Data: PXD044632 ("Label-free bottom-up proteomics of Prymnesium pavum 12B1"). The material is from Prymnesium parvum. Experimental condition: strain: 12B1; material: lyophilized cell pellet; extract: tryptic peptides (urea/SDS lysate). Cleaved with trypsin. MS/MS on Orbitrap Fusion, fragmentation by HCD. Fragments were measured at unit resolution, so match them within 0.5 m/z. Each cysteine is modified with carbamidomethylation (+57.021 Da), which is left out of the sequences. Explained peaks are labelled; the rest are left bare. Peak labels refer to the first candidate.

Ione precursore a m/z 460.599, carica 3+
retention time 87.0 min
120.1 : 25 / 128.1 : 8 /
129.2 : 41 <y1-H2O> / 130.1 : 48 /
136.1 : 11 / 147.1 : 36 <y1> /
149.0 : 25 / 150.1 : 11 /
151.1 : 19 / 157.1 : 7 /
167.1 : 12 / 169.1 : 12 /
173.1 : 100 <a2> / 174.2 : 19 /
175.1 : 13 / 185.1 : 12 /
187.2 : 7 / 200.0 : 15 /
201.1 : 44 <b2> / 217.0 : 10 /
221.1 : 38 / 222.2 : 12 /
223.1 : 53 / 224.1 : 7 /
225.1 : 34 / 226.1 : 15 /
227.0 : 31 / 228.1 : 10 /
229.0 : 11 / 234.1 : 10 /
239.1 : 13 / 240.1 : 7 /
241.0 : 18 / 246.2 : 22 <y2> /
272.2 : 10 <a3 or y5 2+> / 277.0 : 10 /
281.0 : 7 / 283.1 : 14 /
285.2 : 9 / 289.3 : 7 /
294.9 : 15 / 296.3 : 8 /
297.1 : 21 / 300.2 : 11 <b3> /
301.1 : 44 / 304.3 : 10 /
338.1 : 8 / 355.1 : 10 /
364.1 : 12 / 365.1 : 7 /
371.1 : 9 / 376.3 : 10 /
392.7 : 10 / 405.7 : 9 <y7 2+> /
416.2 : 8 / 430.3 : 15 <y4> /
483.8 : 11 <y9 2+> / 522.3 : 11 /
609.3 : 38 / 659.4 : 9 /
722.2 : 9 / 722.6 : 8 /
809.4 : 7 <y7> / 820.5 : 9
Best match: SLVDGVEHIALVK (0.99)
Modifications: none | Species: Prymnesium parvum | Order taken from the database: S1-L2, G5-V6, E7-I9, A10-L11